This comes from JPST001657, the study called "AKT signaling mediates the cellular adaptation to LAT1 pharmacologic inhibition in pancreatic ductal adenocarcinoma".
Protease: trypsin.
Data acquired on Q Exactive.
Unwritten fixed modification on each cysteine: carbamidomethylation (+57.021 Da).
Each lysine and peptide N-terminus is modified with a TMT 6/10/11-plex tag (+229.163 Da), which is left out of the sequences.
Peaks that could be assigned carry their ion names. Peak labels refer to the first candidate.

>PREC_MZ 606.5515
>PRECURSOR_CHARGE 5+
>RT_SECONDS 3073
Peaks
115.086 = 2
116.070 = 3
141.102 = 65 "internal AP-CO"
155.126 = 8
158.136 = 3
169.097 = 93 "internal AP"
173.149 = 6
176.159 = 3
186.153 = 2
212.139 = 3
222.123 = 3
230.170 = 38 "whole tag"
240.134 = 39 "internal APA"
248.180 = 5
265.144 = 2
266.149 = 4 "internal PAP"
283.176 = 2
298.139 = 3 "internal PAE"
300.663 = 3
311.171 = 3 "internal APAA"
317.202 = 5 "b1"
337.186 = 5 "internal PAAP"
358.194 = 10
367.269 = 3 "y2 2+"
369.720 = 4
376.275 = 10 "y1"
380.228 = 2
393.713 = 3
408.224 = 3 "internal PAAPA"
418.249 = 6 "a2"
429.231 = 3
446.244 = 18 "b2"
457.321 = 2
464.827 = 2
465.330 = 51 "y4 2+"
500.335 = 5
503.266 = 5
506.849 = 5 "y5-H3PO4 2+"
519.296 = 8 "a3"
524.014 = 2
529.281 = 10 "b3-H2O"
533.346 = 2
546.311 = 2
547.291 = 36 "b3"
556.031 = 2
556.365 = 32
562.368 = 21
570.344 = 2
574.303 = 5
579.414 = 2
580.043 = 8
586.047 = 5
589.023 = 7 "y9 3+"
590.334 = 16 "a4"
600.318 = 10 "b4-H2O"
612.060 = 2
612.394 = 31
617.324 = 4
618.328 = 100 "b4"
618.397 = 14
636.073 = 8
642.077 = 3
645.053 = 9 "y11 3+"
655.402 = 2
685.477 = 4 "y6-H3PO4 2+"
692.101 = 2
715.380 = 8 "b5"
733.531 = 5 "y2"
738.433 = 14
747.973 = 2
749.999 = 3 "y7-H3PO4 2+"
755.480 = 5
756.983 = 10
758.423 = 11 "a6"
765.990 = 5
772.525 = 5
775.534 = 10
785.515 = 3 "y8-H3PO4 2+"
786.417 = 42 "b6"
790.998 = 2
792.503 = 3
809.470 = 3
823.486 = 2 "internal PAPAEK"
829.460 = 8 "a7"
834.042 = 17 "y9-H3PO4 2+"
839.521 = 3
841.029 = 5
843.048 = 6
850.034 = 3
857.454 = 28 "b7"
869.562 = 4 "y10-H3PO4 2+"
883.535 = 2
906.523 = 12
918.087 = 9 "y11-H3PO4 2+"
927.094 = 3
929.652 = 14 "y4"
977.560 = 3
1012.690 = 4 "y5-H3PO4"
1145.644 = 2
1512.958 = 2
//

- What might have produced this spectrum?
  {"SETAPAAPAAPAPAEKT(+79.97)PVKK": "very strong, 99%"}

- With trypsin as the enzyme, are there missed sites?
  It contains 2, located after K16 and K20.

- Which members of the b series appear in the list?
  b1, b2, b3, b4, b5, b6 and b7.

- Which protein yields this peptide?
  Histone H1.4 (H1-4, P10412), residues 2 to 22.

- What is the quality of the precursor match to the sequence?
  The calculated m/z is 606.5509, so the error is +1.0 ppm.